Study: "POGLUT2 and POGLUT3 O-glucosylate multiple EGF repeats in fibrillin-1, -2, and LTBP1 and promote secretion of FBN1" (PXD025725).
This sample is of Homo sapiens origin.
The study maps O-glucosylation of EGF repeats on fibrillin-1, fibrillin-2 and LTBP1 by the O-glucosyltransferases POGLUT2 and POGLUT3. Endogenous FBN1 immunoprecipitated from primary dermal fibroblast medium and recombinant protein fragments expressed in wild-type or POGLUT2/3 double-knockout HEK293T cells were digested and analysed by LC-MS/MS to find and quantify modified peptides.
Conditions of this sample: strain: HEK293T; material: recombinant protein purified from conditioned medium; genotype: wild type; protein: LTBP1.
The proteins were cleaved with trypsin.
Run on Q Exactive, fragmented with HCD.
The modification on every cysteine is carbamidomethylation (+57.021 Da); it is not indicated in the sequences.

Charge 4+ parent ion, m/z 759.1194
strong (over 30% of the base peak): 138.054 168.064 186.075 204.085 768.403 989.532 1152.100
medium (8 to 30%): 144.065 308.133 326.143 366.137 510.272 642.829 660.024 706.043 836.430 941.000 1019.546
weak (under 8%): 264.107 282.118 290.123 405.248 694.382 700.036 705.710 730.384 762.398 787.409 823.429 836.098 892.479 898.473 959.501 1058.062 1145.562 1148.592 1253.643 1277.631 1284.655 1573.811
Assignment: STHPPPLPAKEEPVEALTFSR plus O-linked sugar of composition HexNAc2Hex2 (+730.264 Da), site not determined, high, 90%
What each peak is: 694.382 (y6) | 823.429 (y7) | 1019.546 (y9) | 1148.592 (y10) | 1277.631 (y11) | 1573.811 (y14) | 787.409 (y14++) | 892.479 (y16++) | 941.000 (y17++) | 989.532 (y18++) | 660.024 (y18+++) | 1058.062 (y19++) | 705.710 (y19+++) | 326.143 (b3) | 730.384 (b7) | 898.473 (b9) | 1284.655 (b12) | 642.829 (b12++) | 308.133 (b3-H2O) | 138.054 (oxonium HexNAc fragment) | 144.065 (oxonium HexNAc fragment) | 168.064 (oxonium HexNAc-2H2O) | 186.075 (oxonium HexNAc-H2O) | 204.085 (oxonium HexNAc) | 366.137 (oxonium HexHexNAc) | 768.403 (Y0+++) | 836.098 (Y1+++) | 1152.100 (Y0++) | 1253.643 (Y1++) | 405.248 (internal-PPPL) | 706.043 (y19+++ 13C) | 836.430 (Y1+++ 13C)